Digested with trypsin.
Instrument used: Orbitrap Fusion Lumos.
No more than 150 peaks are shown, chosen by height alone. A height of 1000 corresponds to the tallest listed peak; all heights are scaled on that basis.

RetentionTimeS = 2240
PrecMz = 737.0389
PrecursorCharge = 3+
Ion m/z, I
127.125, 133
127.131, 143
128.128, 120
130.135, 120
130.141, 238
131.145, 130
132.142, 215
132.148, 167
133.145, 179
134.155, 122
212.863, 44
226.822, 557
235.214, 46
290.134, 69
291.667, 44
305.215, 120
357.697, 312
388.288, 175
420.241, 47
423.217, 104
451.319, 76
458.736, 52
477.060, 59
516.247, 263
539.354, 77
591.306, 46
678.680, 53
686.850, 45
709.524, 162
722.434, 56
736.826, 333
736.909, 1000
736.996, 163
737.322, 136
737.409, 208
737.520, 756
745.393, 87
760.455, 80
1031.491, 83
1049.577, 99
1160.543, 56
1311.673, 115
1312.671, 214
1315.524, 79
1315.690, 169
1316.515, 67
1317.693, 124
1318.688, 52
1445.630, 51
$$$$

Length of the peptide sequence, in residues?
The peptide is 15 residues long.

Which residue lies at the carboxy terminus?
Serine (S)

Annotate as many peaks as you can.
127.13 → tag reporter
127.13 → tag reporter
128.13 → tag reporter
130.14 → tag reporter
130.14 → tag reporter
131.15 → tag reporter
132.14 → tag reporter
132.15 → tag reporter
133.15 → tag reporter
134.16 → tag reporter
290.13 → y3
291.67 → b3-H2O++
305.22 → whole tag
357.70 → b4++
423.22 → b5++
458.74 → b6++
516.25 → b7++
722.43 → y4
760.46 → int(PETK[TMTpro])
1031.49 → b7
1049.58 → y7
1160.54 → b8

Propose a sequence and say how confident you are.
[TMTpro]-HTGNMADEPETK[TMTpro]PSS
Estimated confidence: confident